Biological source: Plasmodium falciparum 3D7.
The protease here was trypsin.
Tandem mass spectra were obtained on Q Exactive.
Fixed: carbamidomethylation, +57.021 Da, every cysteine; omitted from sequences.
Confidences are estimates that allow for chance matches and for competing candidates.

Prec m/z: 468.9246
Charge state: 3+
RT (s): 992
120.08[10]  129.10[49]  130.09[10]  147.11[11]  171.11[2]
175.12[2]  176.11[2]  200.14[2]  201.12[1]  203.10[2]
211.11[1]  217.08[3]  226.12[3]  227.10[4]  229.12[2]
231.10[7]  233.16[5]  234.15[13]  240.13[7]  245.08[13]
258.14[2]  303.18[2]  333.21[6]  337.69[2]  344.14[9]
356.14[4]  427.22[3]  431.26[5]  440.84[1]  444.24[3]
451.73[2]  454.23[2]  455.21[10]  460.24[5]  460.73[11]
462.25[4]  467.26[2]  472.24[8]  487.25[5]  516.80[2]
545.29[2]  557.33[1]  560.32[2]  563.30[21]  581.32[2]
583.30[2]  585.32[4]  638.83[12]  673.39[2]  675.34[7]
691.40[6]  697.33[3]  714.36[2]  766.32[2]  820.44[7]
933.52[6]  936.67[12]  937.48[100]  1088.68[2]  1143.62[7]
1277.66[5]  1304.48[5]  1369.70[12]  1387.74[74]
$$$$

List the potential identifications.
{"KDEVIEKTEVSK": "confident"}

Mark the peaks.
| m/z | ion |
|---|---|
| 129.10 | y1-H2O |
| 130.09 | y1-NH3 |
| 147.11 | y1 |
| 226.12 | b2-H2O |
| 227.10 | b2-NH3 |
| 234.15 | y2 |
| 333.21 | y3 |
| 337.69 | y6-NH3^2+ |
| 344.14 | internal DEV |
| 356.14 | b3-NH3 |
| 444.24 | y4-H2O |
| 454.23 | b4-H2O |
| 455.21 | b4-NH3 |
| 462.25 | y4 |
| 467.26 | y8^2+ |
| 472.24 | b4 |
| 516.80 | y9^2+ |
| 545.29 | y5-H2O |
| 557.33 | a5 |
| 563.30 | y5 |
| 581.32 | y10^2+ |
| 585.32 | b5 |
| 638.83 | y11^2+ |
| 673.39 | y6-H2O |
| 691.40 | y6 |
| 697.33 | b6-NH3 |
| 714.36 | b6 |
| 820.44 | y7 |
| 933.52 | y8 |
| 1143.62 | y10-H2O |

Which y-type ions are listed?
y1, y2, y3, y4, y5, y6, y7, y8, y9, y10 and y11.

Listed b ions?
b4, b5 and b6.

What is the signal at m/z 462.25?
m/z: 462.25 | Ion: y4 | Description: the last 4 residues (EVSK), charge 1+

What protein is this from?
Rhoptry-associated protein 1 (PF3D7_1410400, Q8ILZ1), residues 307 to 318.